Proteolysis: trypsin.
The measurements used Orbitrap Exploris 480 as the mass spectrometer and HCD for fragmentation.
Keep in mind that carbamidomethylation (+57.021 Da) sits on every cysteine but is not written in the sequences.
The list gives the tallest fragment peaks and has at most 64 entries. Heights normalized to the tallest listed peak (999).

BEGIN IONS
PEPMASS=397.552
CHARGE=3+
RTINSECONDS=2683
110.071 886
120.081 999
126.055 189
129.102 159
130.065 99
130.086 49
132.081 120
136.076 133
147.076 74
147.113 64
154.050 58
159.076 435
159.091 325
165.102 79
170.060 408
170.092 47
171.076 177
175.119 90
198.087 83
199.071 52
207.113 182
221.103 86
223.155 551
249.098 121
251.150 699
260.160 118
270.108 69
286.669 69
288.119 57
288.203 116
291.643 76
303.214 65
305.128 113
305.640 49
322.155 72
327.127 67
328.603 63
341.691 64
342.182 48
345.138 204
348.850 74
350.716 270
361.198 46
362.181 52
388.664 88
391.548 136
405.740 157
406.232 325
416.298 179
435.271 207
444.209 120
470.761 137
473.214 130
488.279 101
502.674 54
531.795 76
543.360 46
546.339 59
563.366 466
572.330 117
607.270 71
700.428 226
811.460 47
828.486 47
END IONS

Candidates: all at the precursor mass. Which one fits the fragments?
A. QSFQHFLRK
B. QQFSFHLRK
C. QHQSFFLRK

Selected: A, QSFQHFLRK.

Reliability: 0.99
Fragment assignments: 147.11 = y1; 303.21 = y2; 416.30 = y3; 563.37 = y4; 700.43 = y5; 350.72 = y5^2; 828.49 = y6; 488.28 = y7^2; 531.80 = y8^2; 129.10 = y1-H2O; 130.09 = y1-NH3; 546.34 = y4-NH3; 811.46 = y6-NH3; 406.23 = y6-NH3^2; 198.09 = b2-H2O; 199.07 = b2-NH3; 473.21 = b4-H2O; 305.64 = b5-H2O^2; 391.55 = parent-H2O^3; 110.07 = immonium H; 120.08 = immonium F